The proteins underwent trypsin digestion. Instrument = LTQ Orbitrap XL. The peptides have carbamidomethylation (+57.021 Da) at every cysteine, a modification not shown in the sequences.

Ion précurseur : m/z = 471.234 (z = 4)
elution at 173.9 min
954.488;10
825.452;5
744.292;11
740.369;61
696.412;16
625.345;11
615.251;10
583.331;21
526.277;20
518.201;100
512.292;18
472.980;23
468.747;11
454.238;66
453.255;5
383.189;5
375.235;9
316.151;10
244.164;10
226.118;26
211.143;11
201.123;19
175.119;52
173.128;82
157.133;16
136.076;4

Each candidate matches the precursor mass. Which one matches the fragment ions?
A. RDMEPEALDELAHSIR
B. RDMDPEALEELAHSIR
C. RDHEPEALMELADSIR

B = RDMDPEALEELAHSIR. In terms of matched b and y ions, the counts are 7 for A, 11 for B and 2 for C.

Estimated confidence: high
Ions assigned:
| m/z | ion |
|---|---|
| 173.128 | int(SI-CO) |
| 175.119 | y(1) |
| 201.123 | int(SI) |
| 375.235 | y(3) |
| 468.747 | y(8)-H2O++ |
| 512.292 | y(4) |
| 518.201 | b(4) |
| 583.331 | y(5) |
| 615.251 | b(5) |
| 696.412 | y(6) |
| 740.369 | y(13)++ |
| 744.292 | b(6) |
| 825.452 | y(7) |
| 954.488 | y(8) |